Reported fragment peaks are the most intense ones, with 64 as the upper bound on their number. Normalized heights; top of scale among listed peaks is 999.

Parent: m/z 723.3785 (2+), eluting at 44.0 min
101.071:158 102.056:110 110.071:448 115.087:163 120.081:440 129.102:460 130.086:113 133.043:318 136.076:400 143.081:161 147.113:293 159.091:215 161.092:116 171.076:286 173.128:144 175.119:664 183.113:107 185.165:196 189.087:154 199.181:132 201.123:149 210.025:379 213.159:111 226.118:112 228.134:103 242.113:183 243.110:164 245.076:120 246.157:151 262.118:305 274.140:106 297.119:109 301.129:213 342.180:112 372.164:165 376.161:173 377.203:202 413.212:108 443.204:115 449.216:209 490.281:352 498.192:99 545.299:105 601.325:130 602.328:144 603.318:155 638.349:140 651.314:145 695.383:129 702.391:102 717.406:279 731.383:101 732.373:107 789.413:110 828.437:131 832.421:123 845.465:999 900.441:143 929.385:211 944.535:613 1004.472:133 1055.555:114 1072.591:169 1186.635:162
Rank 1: TSANQVQNIIMAR
Confidence in the match: 99%
Modifications: none
Elemental formula: C59H104N20O20S
Monoisotopic mass: 1444.7456 Da
Bonds covered: 9 of 12
Neutral mass: 1444.742 Da
Peak identities:
101.071 158 imm Q
102.056 110 ?
110.071 448 ?
115.087 163 ?
120.081 440 ?
129.102 460 ?
130.086 113 ?
133.043 318 ?
136.076 400 ?
143.081 161 ?
147.113 293 ?
159.091 215 ?
161.092 116 a2
171.076 286 b2-H2O
173.128 144 ?
175.119 664 y1
183.113 107 ?
185.165 196 ?
189.087 154 b2
199.181 132 ?
201.123 149 ?
210.025 379 ?
213.159 111 ?
226.118 112 ?
228.134 103 ?
242.113 183 b3-H2O
243.110 164 ?
245.076 120 ?
246.157 151 y2
262.118 305 ?
274.140 106 ?
297.119 109 ?
301.129 213 ?
342.180 112 NQV internal
372.164 165 ?
376.161 173 ?
377.203 202 ?
413.212 108 ANQV internal
443.204 115 ?
449.216 209 ?
490.281 352 y4
498.192 99 ?
545.299 105 ?
601.325 130 ?
602.328 144 ?
603.318 155 ?
638.349 140 ?
651.314 145 ?
695.383 129 ?
702.391 102 ?
717.406 279 y6
731.383 101 ?
732.373 107 ?
789.413 110 ?
828.437 131 y7-NH3
832.421 123 ?
845.465 999 y7
900.441 143 ?
929.385 211 ?
944.535 613 y8
1004.472 133 ?
1055.555 114 ?
1072.591 169 y9
1186.635 162 y10

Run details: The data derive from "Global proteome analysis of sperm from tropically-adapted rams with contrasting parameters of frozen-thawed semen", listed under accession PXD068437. Derived from Ovis aries. Conditions of this sample: strain: hair sheep. Digestion enzyme: trypsin. Tandem mass spectra were obtained on Q Exactive Plus.